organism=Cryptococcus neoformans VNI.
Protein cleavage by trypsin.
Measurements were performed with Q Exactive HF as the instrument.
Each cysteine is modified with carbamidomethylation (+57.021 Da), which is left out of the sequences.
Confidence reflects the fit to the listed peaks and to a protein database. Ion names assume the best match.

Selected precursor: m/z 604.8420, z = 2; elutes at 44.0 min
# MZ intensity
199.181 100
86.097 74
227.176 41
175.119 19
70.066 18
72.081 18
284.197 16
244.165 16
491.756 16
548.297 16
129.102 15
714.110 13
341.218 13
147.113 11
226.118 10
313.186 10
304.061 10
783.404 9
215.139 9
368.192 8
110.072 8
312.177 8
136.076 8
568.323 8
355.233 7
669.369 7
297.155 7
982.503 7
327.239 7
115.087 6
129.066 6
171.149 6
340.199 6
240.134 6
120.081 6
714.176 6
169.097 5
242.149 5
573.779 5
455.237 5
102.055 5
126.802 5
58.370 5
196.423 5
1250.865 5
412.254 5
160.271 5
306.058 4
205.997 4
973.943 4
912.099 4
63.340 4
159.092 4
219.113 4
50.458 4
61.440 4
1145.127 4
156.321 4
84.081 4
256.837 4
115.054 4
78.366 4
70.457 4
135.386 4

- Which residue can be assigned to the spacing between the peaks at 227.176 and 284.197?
  Taking the difference yields 57.021, in agreement with glycine (G), residue mass 57.021.

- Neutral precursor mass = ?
  By the relation M = (m/z − 1.00728) × 2, M is 1207.669 Da.

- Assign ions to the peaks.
  175.119: y1
312.177: y2
455.237: y3
568.323: y4
669.369: y5
783.404: y6
982.503: y9
491.756: y9(2+)
548.297: y10(2+)
227.176: b2
284.197: b3
355.233: b4
199.181: a2
327.239: a4
129.066: int. GA
215.139: int. TL
242.149: int. IGA
313.186: int. IGAA
86.097: imm. L/I
110.072: imm. H

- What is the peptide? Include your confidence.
  IIGAANTLE[Methyl]HR
Estimated confidence: 90%

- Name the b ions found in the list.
  b2, b3 and b4.

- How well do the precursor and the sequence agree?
  With a calculated m/z of 604.8409, the error comes to +1.8 ppm.